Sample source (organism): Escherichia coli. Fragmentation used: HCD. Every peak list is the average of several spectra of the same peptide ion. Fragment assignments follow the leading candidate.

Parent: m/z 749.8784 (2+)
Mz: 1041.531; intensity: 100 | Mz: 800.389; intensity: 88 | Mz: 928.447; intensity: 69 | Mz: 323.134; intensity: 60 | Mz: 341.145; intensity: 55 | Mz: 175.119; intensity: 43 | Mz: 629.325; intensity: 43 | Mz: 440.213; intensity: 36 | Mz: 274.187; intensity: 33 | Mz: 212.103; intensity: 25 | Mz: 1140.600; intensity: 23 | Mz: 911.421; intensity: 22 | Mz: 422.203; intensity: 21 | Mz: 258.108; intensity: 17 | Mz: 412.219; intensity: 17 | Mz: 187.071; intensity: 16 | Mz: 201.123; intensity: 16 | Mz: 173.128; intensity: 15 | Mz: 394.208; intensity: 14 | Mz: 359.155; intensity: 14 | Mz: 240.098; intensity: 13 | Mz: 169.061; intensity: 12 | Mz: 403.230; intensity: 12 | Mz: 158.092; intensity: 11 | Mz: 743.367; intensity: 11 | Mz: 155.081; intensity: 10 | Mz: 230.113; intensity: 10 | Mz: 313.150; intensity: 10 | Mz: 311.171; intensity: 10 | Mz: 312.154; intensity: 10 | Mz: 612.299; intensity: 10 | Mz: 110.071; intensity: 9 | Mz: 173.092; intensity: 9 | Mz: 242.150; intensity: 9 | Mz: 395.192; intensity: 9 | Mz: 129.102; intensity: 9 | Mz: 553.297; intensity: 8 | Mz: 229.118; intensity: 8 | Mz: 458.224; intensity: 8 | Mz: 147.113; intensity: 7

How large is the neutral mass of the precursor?
Multiplying (m/z − 1.00728) by 2 gives a neutral mass of 1497.742 Da.

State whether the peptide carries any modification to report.
No, none.

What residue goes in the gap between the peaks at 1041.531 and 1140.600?
The difference is 99.069, which corresponds to valine (V), residue mass 99.068.

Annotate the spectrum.
175.119,y1 +R
274.187,y2 +V
403.230,y3 +E
629.325,y5 +PE
743.367,y6 +N
800.389,y7 +G
928.447,y8 +Q
1041.531,y9 +L
1140.600,y10 +V
187.071,b2 +EG
258.108,b3 +A
359.155,b4 +T
458.224,b5 +V
158.092,y1-17
612.299,y5-17
911.421,y8-17
169.061,b2-18
240.098,b3-18
341.145,b4-18
440.213,b5-18
553.297,b6-18
230.113,a3
155.081,int(AT-18)
173.092,int(AT)
173.128,int(TV-28)
201.123,int(TV)
212.103,int(NP)
229.118,int(EV)
242.150,int(LQ)

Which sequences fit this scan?
EGATVLQGNPEEVR (confidence 99%)

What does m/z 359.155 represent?
At m/z 359.155: b4, corresponding to the first 4 residues (EGAT), charge 1+.